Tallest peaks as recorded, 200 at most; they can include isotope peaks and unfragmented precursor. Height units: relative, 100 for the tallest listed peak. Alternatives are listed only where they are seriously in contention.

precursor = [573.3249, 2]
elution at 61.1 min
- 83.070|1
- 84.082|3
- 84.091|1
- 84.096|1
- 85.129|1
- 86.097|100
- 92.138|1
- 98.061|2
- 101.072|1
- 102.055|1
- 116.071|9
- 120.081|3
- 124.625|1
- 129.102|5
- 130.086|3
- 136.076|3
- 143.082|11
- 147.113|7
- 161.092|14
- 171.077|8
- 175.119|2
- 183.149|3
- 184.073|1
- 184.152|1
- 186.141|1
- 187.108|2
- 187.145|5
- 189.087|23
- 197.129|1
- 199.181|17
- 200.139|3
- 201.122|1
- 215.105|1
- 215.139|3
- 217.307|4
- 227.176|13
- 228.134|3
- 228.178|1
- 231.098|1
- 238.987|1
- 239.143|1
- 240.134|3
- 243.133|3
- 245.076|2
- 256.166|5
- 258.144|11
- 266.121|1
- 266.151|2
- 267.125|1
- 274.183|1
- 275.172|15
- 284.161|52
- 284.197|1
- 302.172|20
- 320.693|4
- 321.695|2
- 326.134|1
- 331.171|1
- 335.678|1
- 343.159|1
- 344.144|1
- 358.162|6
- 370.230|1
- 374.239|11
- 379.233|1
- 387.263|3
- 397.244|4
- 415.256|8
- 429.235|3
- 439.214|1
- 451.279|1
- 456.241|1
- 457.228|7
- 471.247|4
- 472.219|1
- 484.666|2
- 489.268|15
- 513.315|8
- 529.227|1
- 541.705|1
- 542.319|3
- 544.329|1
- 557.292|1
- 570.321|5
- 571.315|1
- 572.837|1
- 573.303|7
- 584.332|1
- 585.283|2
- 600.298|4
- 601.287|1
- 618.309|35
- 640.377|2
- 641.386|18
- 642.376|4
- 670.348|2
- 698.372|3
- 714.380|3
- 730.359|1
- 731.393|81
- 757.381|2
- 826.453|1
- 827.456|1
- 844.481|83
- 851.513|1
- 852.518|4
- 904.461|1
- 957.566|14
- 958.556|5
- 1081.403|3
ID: STILLEDVQK
How sure: 0.99
PTMs: none
Monoisotopic mass: 1144.6340 Da
Precursor mass error: +1.1 ppm
Intensity explained: 79%
Bond coverage: 8 of 9
Protein match: Unconventional myosin-Va (MYO5A, Q9Y4I1)
Location: 1292-1301
Species: Homo sapiens
Order not shown by the fragments: S1-T2
Peaks accounted for:
84.082 immonium K-NH3
86.097 immonium L/I
101.072 immonium Q
102.055 immonium E
129.102 y1-H2O
130.086 y1-NH3
147.113 y1
161.092 a2
171.077 b2-H2O
187.108 internal DV-CO
187.145 internal TI-CO
189.087 b2
197.129 internal TI-H2O
199.181 internal IL-CO
200.139 internal VQ-CO
215.105 internal DV
215.139 internal TI
227.176 internal IL
228.134 internal VQ
228.178 internal IL M+1
243.133 internal LE
245.076 internal ED
258.144 y2-NH3
275.172 y2
284.161 b3-H2O
302.172 b3
326.134 internal EDV-H2O
343.159 internal DVQ
344.144 internal EDV
358.162 internal LED
374.239 y3
387.263 a4
397.244 b4-H2O
415.256 b4
457.228 internal LEDV
471.247 internal LLED
489.268 y4
600.298 y5-H2O
601.287 y5-NH3
618.309 y5
731.393 y6
844.481 y7
957.566 y8

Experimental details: This sample is of Homo sapiens origin. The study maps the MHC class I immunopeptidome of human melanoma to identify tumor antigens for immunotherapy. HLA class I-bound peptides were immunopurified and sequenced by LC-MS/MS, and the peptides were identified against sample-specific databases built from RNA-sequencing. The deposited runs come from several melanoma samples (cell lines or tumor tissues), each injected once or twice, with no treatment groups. Experimental condition: extract: MHC class I immunoprecipitated peptides. Data were acquired on peptides that had not been treated with a protease. What were the spectra measured on? orbitrap.